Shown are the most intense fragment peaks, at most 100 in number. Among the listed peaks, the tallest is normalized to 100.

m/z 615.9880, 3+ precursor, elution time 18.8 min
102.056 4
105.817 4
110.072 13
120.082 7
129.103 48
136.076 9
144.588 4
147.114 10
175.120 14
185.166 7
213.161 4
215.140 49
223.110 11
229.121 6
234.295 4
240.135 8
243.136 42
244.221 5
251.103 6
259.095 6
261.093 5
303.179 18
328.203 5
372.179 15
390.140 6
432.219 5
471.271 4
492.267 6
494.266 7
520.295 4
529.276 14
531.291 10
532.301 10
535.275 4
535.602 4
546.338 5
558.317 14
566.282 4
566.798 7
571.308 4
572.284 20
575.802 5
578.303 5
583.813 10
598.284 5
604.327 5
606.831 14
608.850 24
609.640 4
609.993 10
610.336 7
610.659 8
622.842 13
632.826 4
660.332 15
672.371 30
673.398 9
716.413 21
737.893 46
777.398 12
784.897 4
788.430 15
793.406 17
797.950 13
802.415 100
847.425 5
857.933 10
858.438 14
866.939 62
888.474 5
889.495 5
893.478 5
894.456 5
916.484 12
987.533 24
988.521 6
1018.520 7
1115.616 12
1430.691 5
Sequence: IEEMVEKAQKEVEQR
Probability: 0.99
Other contenders: none
Elemental formula: C77H132N22O28S
Share of listed intensity explained: 58%
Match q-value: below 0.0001
Protein match: Ribonuclease Y (rny, A0A8S0WH74)
Position in protein: 280-294
Residues whose order the peaks leave open: none
Ion assignments: 802.42 (y13 2+) | 866.94 (y14 2+) | 215.14 (a2) | 737.89 (y12 2+) | 243.14 (b2) | 672.37 (y11 2+) | 987.53 (y8) | 303.18 (y2) | 793.41 (y13-H2O 2+) | 660.33 (y5) | 788.43 (y6) | 372.18 (b3) | 858.44 (y14-H2O 2+ 13C) | 558.32 (y9 2+) | 175.12 (y1) | 622.84 (y10 2+) | 1115.62 (y9) | 916.48 (y7) | 531.29 (y4) | 857.93 (y14-H2O 2+) | 609.99 (parent-H2O 3+) | 494.27 (y8 2+) | 259.10 (internal EE) | 229.12 (internal VE) | 492.27 (y12 3+) | 261.09 (internal EM) | 432.22 (y3) | 535.28 (y13 3+) | 102.06 (imm E)

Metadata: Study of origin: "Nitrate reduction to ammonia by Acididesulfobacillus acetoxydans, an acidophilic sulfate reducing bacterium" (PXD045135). The sample was obtained from Acididesulfobacillus acetoxydans. Protease used: trypsin. Peptides were fragmented with HCD and the spectra were recorded on Orbitrap Exploris 480.